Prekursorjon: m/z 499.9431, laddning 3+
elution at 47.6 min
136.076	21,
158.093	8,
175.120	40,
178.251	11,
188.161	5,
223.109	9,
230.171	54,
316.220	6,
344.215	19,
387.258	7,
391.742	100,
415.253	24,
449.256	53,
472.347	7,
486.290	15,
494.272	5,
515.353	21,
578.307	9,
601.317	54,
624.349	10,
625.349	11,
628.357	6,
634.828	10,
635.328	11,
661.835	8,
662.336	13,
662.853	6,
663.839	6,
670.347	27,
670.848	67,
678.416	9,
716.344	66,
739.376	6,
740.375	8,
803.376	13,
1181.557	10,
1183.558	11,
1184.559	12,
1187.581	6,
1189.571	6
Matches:
- (+229.16)-NAADDSYK(+229.16)R	high, 99%
Source protein: RNA binding S1 domain protein (Dhaf_1388, B8G2C6); Protein positions: 262-270; Residues whose order the peaks leave open: Y7-K8
Fragment annotation: 175.12 [y1], 391.74 [y4²⁺], 449.26 [y5²⁺], 344.22 [b1], 415.25 [b2], 486.29 [b3], 601.32 [b4], 716.34 [b5], 803.38 [b6], 158.09 [y1-NH3], 515.35 [y2-NH3], 678.42 [y3-NH3], 316.22 [a1], 387.26 [a2], 494.27 [precursor-NH3³⁺], 136.08 [imm Y], 230.17 [whole tag]

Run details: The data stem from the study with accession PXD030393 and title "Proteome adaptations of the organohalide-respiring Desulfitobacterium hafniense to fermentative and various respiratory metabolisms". Organism of origin: Desulfitobacterium hafniense DCB-2. Experimental condition: strain: DCB-2; material: cells; extract: OFF-Gel peptide fraction; fraction: 03. The digest was prepared with trypsin. MS instrument: Orbitrap Fusion Lumos | fragmentation: HCD.